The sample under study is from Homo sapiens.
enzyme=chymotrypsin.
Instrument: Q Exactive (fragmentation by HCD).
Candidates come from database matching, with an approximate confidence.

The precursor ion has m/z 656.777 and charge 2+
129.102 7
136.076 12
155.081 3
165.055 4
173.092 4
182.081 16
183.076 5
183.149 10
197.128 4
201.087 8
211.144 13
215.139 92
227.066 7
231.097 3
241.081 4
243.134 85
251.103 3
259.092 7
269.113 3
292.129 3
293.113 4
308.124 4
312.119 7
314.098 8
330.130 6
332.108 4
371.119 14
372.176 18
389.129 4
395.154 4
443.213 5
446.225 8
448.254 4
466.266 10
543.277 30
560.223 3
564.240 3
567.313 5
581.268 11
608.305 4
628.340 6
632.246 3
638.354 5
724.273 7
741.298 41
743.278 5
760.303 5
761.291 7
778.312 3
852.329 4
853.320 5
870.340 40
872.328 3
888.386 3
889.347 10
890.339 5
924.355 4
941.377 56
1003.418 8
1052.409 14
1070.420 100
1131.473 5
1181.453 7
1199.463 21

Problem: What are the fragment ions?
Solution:
182.081: y1
581.268: y4
741.298: y5
870.340: y6
941.377: y7
1070.420: y8
1199.463: y9
243.134: b2
372.176: b3
443.213: b4
888.386: b7
1003.418: b8
1131.473: b9
292.129: y2-18
293.113: y2-17
564.240: y4-17
724.273: y5-17
852.329: y6-18
853.320: y6-17
924.355: y7-17
1052.409: y8-18
1181.453: y9-18
215.139: a2
173.092: int EA-28
183.076: int EA-18
201.087: int EA
231.097: int EE-28
241.081: int EE-18
259.092: int EE
312.119: int EEA-18
330.130: int EEA
560.223: int C[Carbamidomethyl]RDQ
136.076: imm. Y

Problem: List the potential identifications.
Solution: LEEAEC[Carbamidomethyl]RDQY (99%)

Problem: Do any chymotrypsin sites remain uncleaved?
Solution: 1 missed, following L1.

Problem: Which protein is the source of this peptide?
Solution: Eukaryotic translation initiation factor 3 subunit B (EIF3B, P55884), residues 297 to 306.